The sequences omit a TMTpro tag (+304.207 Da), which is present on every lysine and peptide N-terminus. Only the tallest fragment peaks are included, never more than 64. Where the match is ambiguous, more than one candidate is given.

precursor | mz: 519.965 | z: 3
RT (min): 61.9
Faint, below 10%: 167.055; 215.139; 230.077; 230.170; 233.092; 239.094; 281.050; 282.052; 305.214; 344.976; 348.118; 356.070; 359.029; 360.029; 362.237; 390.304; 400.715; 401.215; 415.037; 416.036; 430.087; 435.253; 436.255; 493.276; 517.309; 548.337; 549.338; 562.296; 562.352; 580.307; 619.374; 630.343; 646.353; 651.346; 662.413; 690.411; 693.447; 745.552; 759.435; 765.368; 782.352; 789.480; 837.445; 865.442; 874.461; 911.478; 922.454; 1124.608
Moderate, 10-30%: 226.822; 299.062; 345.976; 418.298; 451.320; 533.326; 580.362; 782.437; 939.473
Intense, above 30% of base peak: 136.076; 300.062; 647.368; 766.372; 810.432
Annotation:
y1+ +K 451.320
y2+ +E 580.362
y3+ +L 693.447
b1+ +G 362.237
b2+ +M 493.276
b3+ +S 580.307
b4+ +A 651.346
b5+ +D 766.372
b6+ +V 865.442
y2-H2O+ 562.352
b3-H2O+ 562.296
a6+ 837.445
intact tag 305.214
Best hit: GMSADVLEK
Confidence: 0.99
Other candidates: none
Modifications: only the fixed ones | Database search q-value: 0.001 | From protein: histidine kinase (Bd0216, Q6MR81) | Location: 583-591 | Species: Bdellovibrio bacteriovorus | Measured neutral mass: 1556.873 Da | Residues whose order the peaks leave open: none
Looks chimeric with: MIHDLEATGIR/3 at m/z 520.62, with y5+ 517.309, b2+ 549.338, y6+ 646.353, y7+ 759.435, y8+ 874.461, y10+ 1124.608

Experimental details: Organism: Bdellovibrio bacteriovorus HD100. Recorded for this sample: strain: HD100 and K-12 MG1655; material: cell pellet; genotype: wild type; medium: Ca/HEPES buffer. Peptides were produced with trypsin as the protease. The peptides were measured on Orbitrap Fusion Lumos.